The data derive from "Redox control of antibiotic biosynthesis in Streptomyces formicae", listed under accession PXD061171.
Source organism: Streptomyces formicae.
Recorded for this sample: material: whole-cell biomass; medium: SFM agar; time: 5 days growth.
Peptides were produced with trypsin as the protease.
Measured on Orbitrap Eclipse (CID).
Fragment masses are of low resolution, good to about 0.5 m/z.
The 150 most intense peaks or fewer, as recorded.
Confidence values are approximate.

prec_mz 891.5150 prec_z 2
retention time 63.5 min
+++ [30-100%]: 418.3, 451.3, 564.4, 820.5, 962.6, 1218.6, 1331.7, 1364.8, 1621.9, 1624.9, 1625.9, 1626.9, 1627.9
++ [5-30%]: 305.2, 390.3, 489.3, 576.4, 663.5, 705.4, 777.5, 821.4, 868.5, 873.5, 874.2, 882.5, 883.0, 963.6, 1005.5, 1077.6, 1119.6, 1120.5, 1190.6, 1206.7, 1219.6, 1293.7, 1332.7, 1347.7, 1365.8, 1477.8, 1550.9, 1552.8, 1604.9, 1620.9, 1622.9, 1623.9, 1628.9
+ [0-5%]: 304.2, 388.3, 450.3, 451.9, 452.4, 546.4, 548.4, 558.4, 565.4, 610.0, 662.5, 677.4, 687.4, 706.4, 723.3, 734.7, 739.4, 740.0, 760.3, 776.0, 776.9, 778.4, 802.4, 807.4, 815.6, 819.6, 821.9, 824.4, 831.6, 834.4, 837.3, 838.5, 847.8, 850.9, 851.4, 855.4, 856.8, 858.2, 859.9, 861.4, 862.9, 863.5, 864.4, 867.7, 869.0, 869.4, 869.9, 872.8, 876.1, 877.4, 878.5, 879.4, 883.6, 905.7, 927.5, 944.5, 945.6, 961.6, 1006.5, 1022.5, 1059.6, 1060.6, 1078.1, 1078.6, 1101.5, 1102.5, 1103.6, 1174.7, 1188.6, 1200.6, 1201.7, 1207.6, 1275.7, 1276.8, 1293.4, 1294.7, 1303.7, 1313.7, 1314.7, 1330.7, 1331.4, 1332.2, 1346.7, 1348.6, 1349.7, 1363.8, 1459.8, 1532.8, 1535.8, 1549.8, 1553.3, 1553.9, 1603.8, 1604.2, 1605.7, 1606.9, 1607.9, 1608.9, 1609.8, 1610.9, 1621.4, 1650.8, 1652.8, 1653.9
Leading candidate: [TMTpro]-IASEDGQNVLK[TMTpro], very strong, 99%
Modified residues: a TMTpro tag on the N-terminus and a TMTpro tag on K11
Elemental formula: C65[13C]14H134N16[15N]4O25
Error: -1.4 ppm
Explained intensity: 62%
Backbone bonds with an ion: 10 of 10
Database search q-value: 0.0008
Organism: Streptomyces formicae
Order not shown by the fragments: none
Fragment matches:
820.5: b5
962.6: y6
1331.7: b10
1364.8: y10
1218.6: b9
451.3: y1
564.4: y2
418.3: b1
1293.7: y9
1077.6: y7
1119.6: b8
777.5: y4
705.4: b4
489.3: b2
1005.5: b7
882.5: precursor-H2O²⁺
663.5: y3
1365.8: y10 13C
1206.7: y8
821.4: b5 13C
963.6: y6 13C
1219.6: b9 13C
390.3: a1
1347.7: y10-NH3
1190.6: a9
1120.5: b8 13C
576.4: b3
945.6: y6-NH3
1294.7: y9 13C
877.4: b6
1314.7: b10-NH3
1188.6: y8-H2O
1006.5: b7 13C
1346.7: y10-H2O
1313.7: b10-H2O
1207.6: y8 13C
1059.6: y7-H2O
677.4: a4
565.4: y2 13C
687.4: b4-H2O
802.4: b5-H2O
706.4: b4 13C
1201.7: b9-NH3
1348.6: y10-NH3 13C
778.4: y4 13C
878.5: b6 13C